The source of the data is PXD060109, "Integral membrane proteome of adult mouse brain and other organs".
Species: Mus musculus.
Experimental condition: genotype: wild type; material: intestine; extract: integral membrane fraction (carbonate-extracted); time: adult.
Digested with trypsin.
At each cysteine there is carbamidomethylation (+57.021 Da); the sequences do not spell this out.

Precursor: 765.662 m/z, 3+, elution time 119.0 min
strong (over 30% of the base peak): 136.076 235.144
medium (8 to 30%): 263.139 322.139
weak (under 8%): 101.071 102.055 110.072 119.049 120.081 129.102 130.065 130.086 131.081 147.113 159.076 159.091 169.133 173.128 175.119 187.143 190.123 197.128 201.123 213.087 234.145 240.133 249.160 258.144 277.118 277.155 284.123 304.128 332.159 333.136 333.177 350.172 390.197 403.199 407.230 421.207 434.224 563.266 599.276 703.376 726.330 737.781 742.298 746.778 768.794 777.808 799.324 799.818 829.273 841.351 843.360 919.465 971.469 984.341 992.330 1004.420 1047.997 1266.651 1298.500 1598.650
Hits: {"YVSAYIPDATWYDYETGEK with an aluminium ion in place of three protons (+23.958 Da) (unlocalised)": "90%"}
Protein: Sucrase-isomaltase, intestinal (Sis, F8VQM5); Taxon: Mus musculus; Measured neutral mass: 2293.964 Da
Peaks accounted for: 147.11 = y1 +K | 333.18 = y3 +GE | 434.22 = y4 +T | 563.27 = y5 +E | 726.33 = y6 +Y | 841.35 = y7 +D | 799.82 = y13++ | 263.14 = b2 +YV | 350.17 = b3 +S | 421.21 = b4 +A | 1004.42 = b9 | 129.10 = y1-H2O | 130.09 = y1-NH3 | 258.14 = y2-H2O | 332.16 = b3-H2O | 403.20 = b4-H2O | 235.14 = a2 | 131.08 = int SA-CO | 159.08 = int SA | 249.16 = int YI-CO | 277.16 = int YI | 304.13 = int SAY-H2O | 322.14 = int SAY | 102.06 = imm E | 136.08 = imm Y | 159.09 = imm W